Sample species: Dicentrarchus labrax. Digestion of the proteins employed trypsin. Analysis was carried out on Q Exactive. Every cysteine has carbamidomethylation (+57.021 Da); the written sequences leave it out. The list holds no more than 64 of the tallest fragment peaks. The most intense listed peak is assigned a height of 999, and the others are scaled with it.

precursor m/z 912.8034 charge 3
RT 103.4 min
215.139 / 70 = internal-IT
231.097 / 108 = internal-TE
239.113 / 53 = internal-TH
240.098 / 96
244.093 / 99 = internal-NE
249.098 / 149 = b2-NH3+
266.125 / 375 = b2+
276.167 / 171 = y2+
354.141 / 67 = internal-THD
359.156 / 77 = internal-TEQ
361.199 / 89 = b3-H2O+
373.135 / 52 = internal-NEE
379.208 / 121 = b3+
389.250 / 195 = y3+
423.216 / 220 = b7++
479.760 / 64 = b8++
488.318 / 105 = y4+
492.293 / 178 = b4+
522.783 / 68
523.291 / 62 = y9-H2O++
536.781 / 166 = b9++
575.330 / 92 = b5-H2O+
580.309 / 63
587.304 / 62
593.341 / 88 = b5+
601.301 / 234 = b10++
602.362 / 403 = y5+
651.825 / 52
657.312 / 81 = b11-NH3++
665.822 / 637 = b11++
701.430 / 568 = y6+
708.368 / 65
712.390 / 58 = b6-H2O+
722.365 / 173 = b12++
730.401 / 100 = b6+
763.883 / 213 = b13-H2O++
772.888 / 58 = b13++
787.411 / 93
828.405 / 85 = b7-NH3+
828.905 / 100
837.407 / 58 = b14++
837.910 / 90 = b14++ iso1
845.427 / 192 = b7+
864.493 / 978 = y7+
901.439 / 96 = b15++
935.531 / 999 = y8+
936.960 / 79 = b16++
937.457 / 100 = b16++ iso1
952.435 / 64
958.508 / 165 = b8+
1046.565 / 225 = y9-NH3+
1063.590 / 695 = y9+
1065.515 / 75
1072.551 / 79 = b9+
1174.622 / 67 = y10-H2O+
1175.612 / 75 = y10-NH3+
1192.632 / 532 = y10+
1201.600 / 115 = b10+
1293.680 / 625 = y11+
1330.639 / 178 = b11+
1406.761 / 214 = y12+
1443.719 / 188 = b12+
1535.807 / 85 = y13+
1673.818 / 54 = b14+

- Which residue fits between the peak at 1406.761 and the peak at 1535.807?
  The match is glutamate (E): gap 129.046, residue mass 129.043.

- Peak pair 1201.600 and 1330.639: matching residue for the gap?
  The distance between the peaks is 129.039, which fits the residue mass of glutamate (E), 129.043.

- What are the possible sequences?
  HQLITHDLNEELTEQAYVNVLTR
Reliability: 99%

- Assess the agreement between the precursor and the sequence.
  The calculated m/z is 912.8032, so the error is +0.2 ppm.

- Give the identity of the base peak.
  You are looking at y8+ at m/z 935.531, which corresponds to the last 8 residues (AYVNVLTR), charge 1+.

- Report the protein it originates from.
  Fatty acid synthase (A0A8C4H7B7), residues 1547 to 1569; the same sequence is also encoded elsewhere (other genes: 4).